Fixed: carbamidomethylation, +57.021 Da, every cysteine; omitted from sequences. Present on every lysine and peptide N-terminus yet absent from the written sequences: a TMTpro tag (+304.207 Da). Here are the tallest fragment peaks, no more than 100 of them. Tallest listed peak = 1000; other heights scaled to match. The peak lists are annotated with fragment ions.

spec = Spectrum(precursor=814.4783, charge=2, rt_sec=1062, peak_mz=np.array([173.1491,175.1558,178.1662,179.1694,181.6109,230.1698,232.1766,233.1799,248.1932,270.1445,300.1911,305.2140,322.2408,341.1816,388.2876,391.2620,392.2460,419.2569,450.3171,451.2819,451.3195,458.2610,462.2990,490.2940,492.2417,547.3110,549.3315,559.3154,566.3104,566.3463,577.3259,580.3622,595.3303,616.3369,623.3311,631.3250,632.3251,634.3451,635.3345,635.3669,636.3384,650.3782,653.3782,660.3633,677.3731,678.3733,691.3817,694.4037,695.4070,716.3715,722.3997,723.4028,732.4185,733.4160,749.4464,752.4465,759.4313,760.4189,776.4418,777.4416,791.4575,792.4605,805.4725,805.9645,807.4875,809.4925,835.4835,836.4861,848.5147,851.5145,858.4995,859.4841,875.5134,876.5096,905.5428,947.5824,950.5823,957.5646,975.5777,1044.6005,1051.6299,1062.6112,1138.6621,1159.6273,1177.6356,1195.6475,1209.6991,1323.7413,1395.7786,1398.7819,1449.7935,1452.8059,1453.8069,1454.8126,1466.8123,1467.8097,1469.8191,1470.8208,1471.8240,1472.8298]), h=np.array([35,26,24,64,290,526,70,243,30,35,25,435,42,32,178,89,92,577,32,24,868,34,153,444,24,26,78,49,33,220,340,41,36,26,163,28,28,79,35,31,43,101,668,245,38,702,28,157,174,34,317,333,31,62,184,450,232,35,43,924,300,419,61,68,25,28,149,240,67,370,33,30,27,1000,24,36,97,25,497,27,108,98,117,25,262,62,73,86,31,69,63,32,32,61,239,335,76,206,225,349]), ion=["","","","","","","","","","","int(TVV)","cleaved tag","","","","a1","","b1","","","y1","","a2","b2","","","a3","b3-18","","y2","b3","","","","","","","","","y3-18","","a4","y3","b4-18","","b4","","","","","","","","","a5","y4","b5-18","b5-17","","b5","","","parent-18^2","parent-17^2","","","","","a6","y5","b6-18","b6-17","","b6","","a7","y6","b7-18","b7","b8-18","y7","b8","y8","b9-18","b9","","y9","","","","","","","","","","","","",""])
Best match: NASTVVVSDK, near certain, 99%
Molecular formula: C58[13C]14H124N14[15N]4O23 | Calculated mass: 1626.9438 Da | Matched intensity: 60% | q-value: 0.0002 | Protein match: Serine/threonine-protein phosphatase 1 regulatory subunit 10 (PPP1R10, Q96QC0) | Taxon: Homo sapiens

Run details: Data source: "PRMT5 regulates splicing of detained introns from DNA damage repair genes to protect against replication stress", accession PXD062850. The sample was sourced from Homo sapiens. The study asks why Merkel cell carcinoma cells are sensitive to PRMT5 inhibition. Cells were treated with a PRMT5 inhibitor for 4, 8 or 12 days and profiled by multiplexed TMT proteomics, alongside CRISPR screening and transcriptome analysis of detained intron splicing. The sample: material: Merkel cell carcinoma cells. enzyme=trypsin. Spectra were recorded on Orbitrap Eclipse using HCD fragmentation.